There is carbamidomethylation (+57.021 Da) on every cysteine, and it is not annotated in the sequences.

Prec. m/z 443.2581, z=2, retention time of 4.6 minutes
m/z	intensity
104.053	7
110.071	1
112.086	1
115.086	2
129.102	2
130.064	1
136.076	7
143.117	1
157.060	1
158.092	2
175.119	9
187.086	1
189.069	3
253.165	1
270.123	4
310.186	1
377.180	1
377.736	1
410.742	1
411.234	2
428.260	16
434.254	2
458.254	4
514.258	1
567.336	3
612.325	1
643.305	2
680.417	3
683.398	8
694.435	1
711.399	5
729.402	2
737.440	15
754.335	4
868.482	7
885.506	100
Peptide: MGLRPGVR (confidence 98%)
Chemical formula: C37H68N14O9S
Theoretical neutral mass: 884.5014 Da
Precursor error: +0.2 ppm
Matched intensity: 81%
Bond coverage: 5 of 7
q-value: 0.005
Observed mass: 884.502 Da
Assigned peaks:
104.053	7	Imm-M
110.071	1	none
112.086	1	Imm-R-NH3
115.086	2	none
129.102	2	none
130.064	1	none
136.076	7	none
143.117	1	none
157.060	1	none
158.092	2	y1-NH3
175.119	9	y1
187.086	1	none
189.069	3	b2
253.165	1	none
270.123	4	none
310.186	1	none
377.180	1	none
377.736	1	y7 2+
410.742	1	none
411.234	2	y4-NH3
428.260	16	y4
434.254	2	parent-H2O 2+
458.254	4	b4
514.258	1	none
567.336	3	y5-NH3
612.325	1	b6
643.305	2	none
680.417	3	y6-NH3
683.398	8	a7
694.435	1	none
711.399	5	b7
729.402	2	none
737.440	15	y7-NH3
754.335	4	none
868.482	7	none
885.506	100	parent

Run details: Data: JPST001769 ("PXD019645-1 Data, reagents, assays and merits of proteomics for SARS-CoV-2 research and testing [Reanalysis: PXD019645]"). Proteolysis: trypsin. Instrument | Orbitrap Fusion Lumos.